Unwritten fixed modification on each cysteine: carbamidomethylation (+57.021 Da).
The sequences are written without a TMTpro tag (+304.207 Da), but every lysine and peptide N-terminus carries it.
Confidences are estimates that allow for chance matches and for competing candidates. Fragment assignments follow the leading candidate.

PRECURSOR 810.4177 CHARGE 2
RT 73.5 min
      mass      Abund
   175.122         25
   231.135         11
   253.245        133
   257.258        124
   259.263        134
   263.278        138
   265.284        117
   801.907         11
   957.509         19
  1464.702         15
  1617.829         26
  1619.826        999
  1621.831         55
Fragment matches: 175.122 = y1, 801.907 = parent-NH3++, 957.509 = y8, 1619.826 = parent
Candidate: DQDNLQAELNR, 60%
Observed mass: 1618.821 Da

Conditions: This sample is of Cricetulus griseus origin. Recorded for this sample: run type: fraction series; strain: CHO-K1 GS; material: cells; extract: tryptic peptides, high pH reversed-phase fraction; fraction: fraction 1. Digestion of the proteins employed trypsin. Acquisition instrument: timsTOF Pro.